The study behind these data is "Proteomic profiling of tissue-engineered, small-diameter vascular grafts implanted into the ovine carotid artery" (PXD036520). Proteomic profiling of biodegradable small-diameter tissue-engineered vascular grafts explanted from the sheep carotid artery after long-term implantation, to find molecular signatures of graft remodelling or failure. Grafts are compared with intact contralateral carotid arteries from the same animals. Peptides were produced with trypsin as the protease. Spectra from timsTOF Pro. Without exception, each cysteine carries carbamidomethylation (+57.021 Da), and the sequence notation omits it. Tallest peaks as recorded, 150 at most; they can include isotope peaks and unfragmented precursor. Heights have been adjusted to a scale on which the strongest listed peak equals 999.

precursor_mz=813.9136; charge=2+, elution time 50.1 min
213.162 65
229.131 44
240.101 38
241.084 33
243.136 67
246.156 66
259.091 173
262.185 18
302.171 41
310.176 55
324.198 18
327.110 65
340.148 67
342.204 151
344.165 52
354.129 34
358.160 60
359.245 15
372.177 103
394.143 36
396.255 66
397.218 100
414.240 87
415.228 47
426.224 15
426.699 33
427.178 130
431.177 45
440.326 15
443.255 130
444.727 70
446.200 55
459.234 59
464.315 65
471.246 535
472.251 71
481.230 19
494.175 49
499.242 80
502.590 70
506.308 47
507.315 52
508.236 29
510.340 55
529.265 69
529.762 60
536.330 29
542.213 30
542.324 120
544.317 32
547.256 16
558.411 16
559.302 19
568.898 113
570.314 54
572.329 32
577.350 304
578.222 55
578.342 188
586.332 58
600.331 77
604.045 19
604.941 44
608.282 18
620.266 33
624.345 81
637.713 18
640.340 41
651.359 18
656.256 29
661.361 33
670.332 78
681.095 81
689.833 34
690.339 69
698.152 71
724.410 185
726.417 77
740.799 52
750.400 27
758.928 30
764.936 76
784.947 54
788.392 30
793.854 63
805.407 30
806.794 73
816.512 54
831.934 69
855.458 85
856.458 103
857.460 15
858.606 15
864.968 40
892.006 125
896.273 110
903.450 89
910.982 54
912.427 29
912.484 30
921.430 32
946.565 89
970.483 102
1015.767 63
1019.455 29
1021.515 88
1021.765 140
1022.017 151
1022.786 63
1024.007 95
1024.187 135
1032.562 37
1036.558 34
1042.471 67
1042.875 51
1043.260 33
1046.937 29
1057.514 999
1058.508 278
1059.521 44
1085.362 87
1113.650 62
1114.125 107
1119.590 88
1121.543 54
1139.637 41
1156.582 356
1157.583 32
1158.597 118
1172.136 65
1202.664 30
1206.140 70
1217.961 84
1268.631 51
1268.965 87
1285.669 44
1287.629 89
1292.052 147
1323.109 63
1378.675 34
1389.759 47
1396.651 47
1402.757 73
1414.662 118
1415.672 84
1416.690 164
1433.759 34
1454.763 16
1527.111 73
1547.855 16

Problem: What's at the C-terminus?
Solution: It is arginine (R).

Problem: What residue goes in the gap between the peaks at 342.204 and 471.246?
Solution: The gap comes to 129.042. The residue that fits is glutamate (E), residue mass 129.043.

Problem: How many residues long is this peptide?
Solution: 14 residues.

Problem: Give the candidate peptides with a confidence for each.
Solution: VIEEVSDMFAFIAR
Match probability: 0.99

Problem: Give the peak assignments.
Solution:
- 213.162: b2
- 229.131: y2-NH3
- 246.156: y2
- 324.198: b3-H2O
- 342.204: b3
- 358.160: int. EEV
- 359.245: y3
- 372.177: int. IEE
- 394.143: int. DMF
- 431.177: int. EVSD
- 471.246: b4
- 472.251: b4 13C
- 506.308: y4
- 529.265: y9²⁺
- 529.762: y9²⁺ 13C
- 570.314: b5
- 577.350: y5
- 724.410: y6
- 805.407: p-NH3²⁺
- 855.458: y7
- 970.483: y8
- 1057.514: y9
- 1156.582: y10
- 1157.583: y10 13C
- 1396.651: y12-H2O
- 1414.662: y12
- 1415.672: y12 13C

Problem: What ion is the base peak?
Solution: The signal at m/z 1057.514 is annotated y9: the last 9 residues (SDMFAFIAR), charge 1+.

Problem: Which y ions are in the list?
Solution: y2, y3, y4, y5, y6, y7, y8, y9, y10 and y12.